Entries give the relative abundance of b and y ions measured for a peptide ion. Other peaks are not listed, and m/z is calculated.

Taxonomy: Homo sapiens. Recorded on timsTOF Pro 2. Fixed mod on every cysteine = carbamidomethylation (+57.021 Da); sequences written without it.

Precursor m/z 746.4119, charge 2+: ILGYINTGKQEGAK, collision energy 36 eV
284.197(52.5) (b3)
404.214(27.5) (y4)
447.260(27.5) (b4)
532.273(57.5) (y5)
717.389(60.0) (y7)
932.480(57.5) (y9)
1045.564(100.0) (y10)
1208.627(37.5) (y11)
1217.652(60.0) (b11)
1265.648(92.5) (y12)

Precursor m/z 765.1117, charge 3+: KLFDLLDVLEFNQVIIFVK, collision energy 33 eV
246.181(67.7) (y2)
506.334(47.7) (y4)
554.332(55.4) (y9^2+)
718.486(33.8) (y6)
788.424(100.0) (b13^2+)
846.545(63.1) (y7)
1107.656(40.0) (y9)
1236.699(36.9) (y10)

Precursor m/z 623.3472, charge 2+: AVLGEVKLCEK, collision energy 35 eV
284.197(32.1) (b3)
341.218(6.9) (b4)
436.186(39.6) (y3)
470.261(15.1) (b5)
549.270(65.4) (y4)
569.329(37.7) (b6)
677.365(86.2) (y5)
776.433(54.1) (y6)
810.508(12.6) (b8)
905.476(44.0) (y7)
962.498(64.2) (y8)
1075.582(100.0) (y9)

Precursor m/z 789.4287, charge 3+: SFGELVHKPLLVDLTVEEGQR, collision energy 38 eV
235.108(65.8) (b2)
360.199(13.2) (y3)
421.172(29.0) (b4)
489.242(14.5) (y4)
534.256(15.8) (b5)
554.811(57.9) (b10^2+)
573.293(30.3) (y10^2+)
611.353(69.7) (b11^2+)
618.284(46.0) (y5)
717.353(54.0) (y6)
718.401(29.0) (b13^2+)
770.383(67.1) (b7)
798.951(64.5) (y14^2+)
818.400(86.9) (y7)
898.478(34.2) (b8)
917.015(56.6) (y16^2+)
931.484(14.5) (y8)
1032.554(100.0) (b19^2+)
1046.511(13.2) (y9)
1066.589(56.6) (y19^2+)
1145.580(39.5) (y10)
1468.801(54.0) (y13)

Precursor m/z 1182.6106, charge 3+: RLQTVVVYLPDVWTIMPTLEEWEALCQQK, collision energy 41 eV
403.230(78.3) (y3)
480.287(97.1) (b8^2+)
536.829(20.3) (b9^2+)
563.261(68.1) (y4)
598.367(75.3) (b5)
676.345(30.4) (y5)
697.436(36.2) (b6)
747.382(39.1) (y6)
785.443(20.3) (b13^2+)
796.504(30.4) (b7)
816.390(82.6) (y13^2+)
835.967(42.0) (b14^2+)
876.424(33.3) (y7)
881.911(17.4) (y14^2+)
892.509(15.9) (b15^2+)
938.453(56.5) (y15^2+)
958.029(66.7) (b16^2+)
959.567(60.9) (b8)
1062.504(53.6) (y8)
1178.143(63.8) (b20^2+)
1191.546(44.9) (y9)
1237.590(76.8) (y20^2+)
1242.664(37.7) (b21^2+)
1294.132(14.5) (y21^2+)
1320.589(40.6) (y10)
1335.704(100.0) (b22^2+)
1375.664(17.4) (y22^2+)
1631.773(23.2) (y13)
1636.330(29.0) (b27^2+)

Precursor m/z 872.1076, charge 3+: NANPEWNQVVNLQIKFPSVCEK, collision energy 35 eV
300.130(65.8) (b3)
436.186(30.1) (y3)
497.755(61.6) (y8^2+)
526.226(37.0) (b5)
554.297(75.3) (y9^2+)
622.286(94.5) (y5)
712.305(61.6) (b6)
719.339(34.3) (y6)
731.890(61.6) (y12^2+)
781.424(43.8) (y13^2+)
826.348(31.5) (b7)
866.408(45.2) (y7)
894.987(15.1) (y15^2+)
952.009(91.8) (y16^2+)
954.406(32.9) (b8)
994.503(28.8) (y8)
1045.049(100.0) (y17^2+)
1109.570(65.8) (y18^2+)
1158.096(82.2) (y19^2+)
1215.118(13.7) (y20^2+)
1235.645(13.7) (y10)
1348.729(27.4) (y11)
1561.841(63.0) (y13)
1660.909(13.7) (y14)

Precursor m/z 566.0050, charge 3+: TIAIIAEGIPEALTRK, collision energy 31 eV
215.139(34.0) (b2)
286.176(34.0) (b3)
399.260(100.0) (b4)
404.262(22.3) (y3)
407.743(62.7) (y7^2+)
517.346(69.1) (y4)
588.383(25.5) (y5)
592.835(56.4) (y11^2+)
649.377(47.9) (y12^2+)
717.425(57.5) (y6)
741.438(27.7) (y14^2+)
769.445(14.9) (b8)
814.478(92.5) (y7)
927.562(23.4) (y8)
984.584(16.0) (y9)
1113.626(10.6) (y10)
1184.663(44.7) (y11)

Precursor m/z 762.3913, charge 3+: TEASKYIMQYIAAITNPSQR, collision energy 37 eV
231.098(21.6) (b2)
244.135(52.2) (y4^2+)
302.135(29.9) (b3)
390.210(37.3) (y3)
487.262(43.3) (y4)
517.262(62.7) (b5)
526.758(34.3) (b9^2+)
535.801(25.4) (y10^2+)
601.305(58.9) (y5)
608.289(62.7) (b10^2+)
664.831(8.2) (b11^2+)
680.325(38.8) (b6)
700.350(40.3) (b12^2+)
702.353(100.0) (y6)
793.409(47.0) (b7)
815.437(57.5) (y7)
884.956(9.0) (y15^2+)
886.474(39.6) (y8)
924.450(9.0) (b8)
948.482(7.5) (b17^2+)
949.004(20.2) (y16^2+)
957.511(70.9) (y9)
1052.508(27.6) (b9)
1070.595(23.1) (y10)
1215.571(8.2) (b10)
1233.659(26.9) (y11)
1328.656(7.5) (b11)
1399.693(17.9) (b12)
1470.730(8.2) (b13)

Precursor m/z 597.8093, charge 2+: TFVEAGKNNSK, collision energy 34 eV
348.188(35.2) (y3)
348.192(61.5) (b3)
590.326(62.6) (y5)
647.347(12.1) (y6)
718.384(25.3) (y7)
847.427(100.0) (y8)
847.431(68.1) (b8)
946.495(48.3) (y9)